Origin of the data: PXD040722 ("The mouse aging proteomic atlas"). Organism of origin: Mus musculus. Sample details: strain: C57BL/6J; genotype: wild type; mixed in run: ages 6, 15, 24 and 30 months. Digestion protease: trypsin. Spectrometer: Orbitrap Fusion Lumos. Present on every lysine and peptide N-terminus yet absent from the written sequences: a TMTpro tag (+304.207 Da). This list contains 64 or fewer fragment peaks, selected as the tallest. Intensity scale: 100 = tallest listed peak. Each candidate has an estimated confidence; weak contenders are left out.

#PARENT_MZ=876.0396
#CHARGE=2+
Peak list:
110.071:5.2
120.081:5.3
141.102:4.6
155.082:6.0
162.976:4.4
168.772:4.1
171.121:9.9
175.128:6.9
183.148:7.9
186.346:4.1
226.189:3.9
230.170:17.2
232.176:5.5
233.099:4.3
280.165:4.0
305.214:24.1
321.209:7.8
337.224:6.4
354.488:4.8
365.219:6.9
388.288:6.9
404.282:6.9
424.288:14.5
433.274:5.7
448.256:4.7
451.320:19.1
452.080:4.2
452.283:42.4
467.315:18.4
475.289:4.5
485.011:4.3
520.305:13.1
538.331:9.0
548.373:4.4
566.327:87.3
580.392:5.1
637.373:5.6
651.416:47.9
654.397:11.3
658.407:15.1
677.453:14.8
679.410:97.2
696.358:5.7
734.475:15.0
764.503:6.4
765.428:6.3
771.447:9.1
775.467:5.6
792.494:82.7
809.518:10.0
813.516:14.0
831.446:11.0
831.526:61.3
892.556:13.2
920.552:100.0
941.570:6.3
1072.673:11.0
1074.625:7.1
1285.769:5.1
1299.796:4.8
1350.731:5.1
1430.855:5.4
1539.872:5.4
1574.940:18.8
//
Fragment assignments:
120.081 immonium F
155.082 internal-PG
305.214 cleaved tag
424.288 a1
451.320 y1
452.283 b1
538.331 a2
566.327 b2
651.416 a3
677.453 y3
679.410 b3
734.475 y4
764.503 a4
775.467 b4-17
792.494 b4
831.526 y5
892.556 a5
920.552 b5
1072.673 y7
1074.625 b7
1299.796 y9
Rank 1: FNIIQPGP(ox)IK
Chance of being right: 0.70